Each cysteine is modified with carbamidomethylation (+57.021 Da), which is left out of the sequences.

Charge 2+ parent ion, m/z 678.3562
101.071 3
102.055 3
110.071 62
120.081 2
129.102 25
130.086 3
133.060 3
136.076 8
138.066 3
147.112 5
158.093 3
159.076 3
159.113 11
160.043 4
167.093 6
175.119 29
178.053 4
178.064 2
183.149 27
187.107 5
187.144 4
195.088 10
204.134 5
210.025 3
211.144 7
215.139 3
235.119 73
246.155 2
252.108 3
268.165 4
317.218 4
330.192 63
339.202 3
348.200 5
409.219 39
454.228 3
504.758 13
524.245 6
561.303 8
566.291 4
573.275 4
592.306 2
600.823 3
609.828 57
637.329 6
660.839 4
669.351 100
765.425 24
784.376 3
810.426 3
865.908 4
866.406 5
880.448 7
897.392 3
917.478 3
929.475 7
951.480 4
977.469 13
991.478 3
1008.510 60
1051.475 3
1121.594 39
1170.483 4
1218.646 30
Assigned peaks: 175.119 -> y1 +R, 246.155 -> y2 +A, 409.219 -> y3 +Y, 524.245 -> y4 +D, 637.329 -> y5 +I, 765.425 -> y6 +K, 880.448 -> y7 +D, 951.480 -> y8 +A, 1008.510 -> y9 +G, 504.758 -> y9++, 1121.594 -> y10 +I, 561.303 -> y10++, 1218.646 -> y11 +P, 609.828 -> y11++, 235.119 -> b2 +HP, 348.200 -> b3 +I, 158.093 -> y1-NH3, 991.478 -> y9-NH3, 600.823 -> y11-H2O++, 330.192 -> b3-H2O, 573.275 -> b6-H2O, 929.475 -> b9-H2O, 669.351 -> precursor-H2O++, 183.149 -> internal PI-CO, 211.144 -> internal PI, 268.165 -> internal PIG, 339.202 -> internal PIGA, 454.228 -> internal PIGAD, 110.071 -> imm. H, 136.076 -> imm. Y
First choice: HPIGADKIDYAR
Confidence in the match: confident
Elemental formula: C60H94N18O18
Mass error: -1.1 ppm
Intensity explained: 81%
Bonds covered: 11 of 11
Neutral mass: 1354.698 Da
Order taken from the database: none

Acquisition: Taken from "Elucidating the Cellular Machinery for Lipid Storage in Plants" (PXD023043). The sample originates from Nicotiana benthamiana. Sample details: material: leaf GFP affinity capture eluate; extract: GFP-Trap pull-down, in-gel trypsin digest. Enzyme used for proteolysis: trypsin. Data were collected on Q Exactive.